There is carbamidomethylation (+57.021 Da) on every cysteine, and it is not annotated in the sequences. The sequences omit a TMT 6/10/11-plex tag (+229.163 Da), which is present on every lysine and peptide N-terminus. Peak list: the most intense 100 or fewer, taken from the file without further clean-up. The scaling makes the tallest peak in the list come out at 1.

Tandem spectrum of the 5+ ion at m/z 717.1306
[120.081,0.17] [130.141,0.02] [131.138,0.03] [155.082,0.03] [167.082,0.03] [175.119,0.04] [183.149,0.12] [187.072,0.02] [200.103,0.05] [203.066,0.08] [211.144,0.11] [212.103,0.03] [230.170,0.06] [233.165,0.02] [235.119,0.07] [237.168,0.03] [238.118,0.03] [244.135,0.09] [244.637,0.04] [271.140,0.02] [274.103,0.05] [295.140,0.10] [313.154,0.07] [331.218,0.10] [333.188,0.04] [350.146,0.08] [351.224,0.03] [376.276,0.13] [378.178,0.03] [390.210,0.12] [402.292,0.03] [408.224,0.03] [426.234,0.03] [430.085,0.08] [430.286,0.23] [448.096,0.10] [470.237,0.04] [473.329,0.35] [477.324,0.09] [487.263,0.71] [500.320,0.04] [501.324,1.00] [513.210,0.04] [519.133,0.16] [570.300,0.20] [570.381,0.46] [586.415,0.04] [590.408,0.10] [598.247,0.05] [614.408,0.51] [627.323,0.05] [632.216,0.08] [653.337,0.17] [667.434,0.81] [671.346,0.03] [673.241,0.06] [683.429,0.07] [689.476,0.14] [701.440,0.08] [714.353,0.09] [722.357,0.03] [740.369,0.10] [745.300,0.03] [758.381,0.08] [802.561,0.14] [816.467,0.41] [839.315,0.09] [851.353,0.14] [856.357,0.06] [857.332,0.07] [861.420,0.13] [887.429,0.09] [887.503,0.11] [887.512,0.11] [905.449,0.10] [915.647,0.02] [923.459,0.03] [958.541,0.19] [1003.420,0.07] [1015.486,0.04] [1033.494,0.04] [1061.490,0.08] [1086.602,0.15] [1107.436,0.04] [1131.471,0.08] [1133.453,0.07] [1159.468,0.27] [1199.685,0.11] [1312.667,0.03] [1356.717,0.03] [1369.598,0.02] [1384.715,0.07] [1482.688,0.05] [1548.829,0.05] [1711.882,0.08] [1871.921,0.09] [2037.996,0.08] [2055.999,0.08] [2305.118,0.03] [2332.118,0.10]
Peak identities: y1 = 175.119 | y3 = 333.188 | y4 = 390.210 | y5 = 487.263 | y5^2 = 244.135 | y8 = 856.357 | y9 = 1003.420 | b1 = 331.218 | b2 = 430.286 | b3 = 501.324 | b4 = 614.408 | b5 = 701.440 | b6 = 816.467 | b7 = 887.503 | b8 = 958.541 | b9 = 1086.602 | b10 = 1199.685 | b13 = 1548.829 | b14 = 1711.882 | b15 = 1871.921 | y5-NH3 = 470.237 | y6-H3PO4 = 570.300 | y7-H3PO4 = 671.346 | y8-H3PO4 = 758.381 | y9-H3PO4 = 905.449 | b5-H2O = 683.429 | b17-H3PO4 = 2055.999 | a2 = 402.292 | a3 = 473.329 | a4 = 586.415 | int PG = 155.082 | int LP-CO = 183.149 | int DA = 187.072 | int AQ = 200.103 | int SD = 203.066 | int LP = 211.144 | int PGG = 212.103 | int PH = 235.119 | int AAQ = 271.140 | int SDA = 274.103 | int PHD = 350.146 | int PGGTL = 426.234 | int PHDY = 513.210 | int PHDYC = 673.241 | Imm-F = 120.081 | tag ion = 230.170 | reporter ion = 130.141 | reporter ion = 131.138 | y5^2 M+1 = 244.637
Peptide call: TVAISDAAQLPHDYCTT[Phospho]PGGTLFSTT[Phospho]PGGTR [leaning]; else TVAISDAAQLPHDYCT[Phospho]TPGGTLFSTT[Phospho]PGGTR [doubtful]; else TVAISDAAQLPHDYCTTPGGT[Phospho]LFSTT[Phospho]PGGTR [doubtful]
Protein's organism: Homo sapiens

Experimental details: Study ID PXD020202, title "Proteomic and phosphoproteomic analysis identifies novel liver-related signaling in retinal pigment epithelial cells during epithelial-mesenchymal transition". Material from Homo sapiens was analysed. Recorded for this sample: strain: hiPSC-derived retinal pigment epithelium (from IMR-90 fibroblast iPSCs); material: cells. The proteins underwent trypsin digestion. The instrument in this experiment was Q Exactive. The peak lists were processed by MaxQuant, which moves fragments of known charge to their 1+ m/z.